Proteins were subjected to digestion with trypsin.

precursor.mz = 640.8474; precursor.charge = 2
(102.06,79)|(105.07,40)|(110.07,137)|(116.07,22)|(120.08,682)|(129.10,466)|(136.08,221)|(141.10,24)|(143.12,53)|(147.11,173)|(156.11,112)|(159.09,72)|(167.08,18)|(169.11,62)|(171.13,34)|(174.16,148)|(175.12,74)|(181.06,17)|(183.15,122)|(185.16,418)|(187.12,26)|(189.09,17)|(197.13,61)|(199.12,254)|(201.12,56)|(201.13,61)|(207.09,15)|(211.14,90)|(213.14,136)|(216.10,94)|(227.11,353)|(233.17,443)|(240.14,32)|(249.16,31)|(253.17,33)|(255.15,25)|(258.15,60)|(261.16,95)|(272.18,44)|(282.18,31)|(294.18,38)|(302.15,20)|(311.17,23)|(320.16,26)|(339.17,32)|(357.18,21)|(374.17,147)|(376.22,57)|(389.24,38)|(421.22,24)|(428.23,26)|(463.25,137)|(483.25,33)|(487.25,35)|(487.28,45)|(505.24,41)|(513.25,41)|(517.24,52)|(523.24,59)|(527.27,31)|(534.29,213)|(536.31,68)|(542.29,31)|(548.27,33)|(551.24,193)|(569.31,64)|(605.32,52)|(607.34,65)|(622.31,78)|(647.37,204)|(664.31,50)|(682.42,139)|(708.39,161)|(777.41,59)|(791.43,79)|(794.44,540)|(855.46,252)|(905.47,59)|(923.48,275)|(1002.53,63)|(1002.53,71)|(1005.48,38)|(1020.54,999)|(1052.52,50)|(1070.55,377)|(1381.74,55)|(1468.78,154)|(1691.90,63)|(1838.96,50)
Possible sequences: {"FLPEFLASTQK": "99%"}
Mods: none; Intensity explained: 40%; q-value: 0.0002; Cleavage: one end was not made by the enzyme; Residues the ladder does not order: F1-L2, T9-K11
Assignments: [(1020.54, "y(9)"), (120.08, "Imm-F"), (794.44, "y(7)"), (233.17, "a(2)"), (923.48, "y(8)"), (534.29, "y(5)"), (647.37, "y(6)"), (374.17, "internal PEF"), (463.25, "y(4)"), (261.16, "b(2)"), (102.06, "Imm-E"), (1002.53, "y(9)-18"), (258.15, "y(2)-17"), (905.47, "b(8)"), (777.41, "y(7)-17"), (376.22, "y(3)"), (487.25, "b(4)")]